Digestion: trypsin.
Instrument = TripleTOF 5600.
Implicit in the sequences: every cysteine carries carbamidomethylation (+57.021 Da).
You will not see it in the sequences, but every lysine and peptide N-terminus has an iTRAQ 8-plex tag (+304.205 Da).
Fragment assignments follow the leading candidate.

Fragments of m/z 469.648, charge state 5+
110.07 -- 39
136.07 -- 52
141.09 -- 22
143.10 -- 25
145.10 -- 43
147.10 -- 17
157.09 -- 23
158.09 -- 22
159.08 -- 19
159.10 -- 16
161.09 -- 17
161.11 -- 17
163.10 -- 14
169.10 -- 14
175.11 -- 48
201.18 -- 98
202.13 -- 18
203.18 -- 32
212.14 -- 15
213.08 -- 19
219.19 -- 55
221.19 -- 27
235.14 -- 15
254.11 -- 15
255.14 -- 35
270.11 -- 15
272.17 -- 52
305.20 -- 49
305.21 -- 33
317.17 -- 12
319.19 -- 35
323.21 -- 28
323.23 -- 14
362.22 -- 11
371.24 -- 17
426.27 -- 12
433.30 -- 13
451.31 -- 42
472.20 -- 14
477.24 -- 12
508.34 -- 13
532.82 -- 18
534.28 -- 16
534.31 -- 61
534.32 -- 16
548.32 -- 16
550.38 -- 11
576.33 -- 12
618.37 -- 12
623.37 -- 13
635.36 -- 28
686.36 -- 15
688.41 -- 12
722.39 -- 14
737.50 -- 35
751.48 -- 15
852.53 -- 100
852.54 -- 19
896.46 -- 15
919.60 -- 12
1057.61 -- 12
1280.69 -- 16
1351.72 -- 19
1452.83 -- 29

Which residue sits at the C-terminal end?
Arginine (R)

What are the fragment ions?
272.17,y2 +PR
371.24,y3 +V
534.31,y4 +Y
635.36,y5 +T
722.39,y6 +S
896.46,y8 +SS
852.54,b2 +KD
532.82,b4^2+ +PN(+0.98)
576.33,b5^2+ +S
1280.69,b6 +E
1351.72,b7 +A
255.14,y2-NH3

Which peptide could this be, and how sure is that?
KDPN(+0.98)SEAPSSSTYVPR (confidence 95%)

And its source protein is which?
Lipoxygenase (DS421_19g647410, A0A6B9V5K7), residues 257 to 272 (other genes whose proteins hold it: 2).

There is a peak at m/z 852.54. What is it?
The identity of the m/z 852.54 peak is b2: the first 2 residues (KD), charge 1+.

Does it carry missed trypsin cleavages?
Missed cleavage count: 1; located after K1.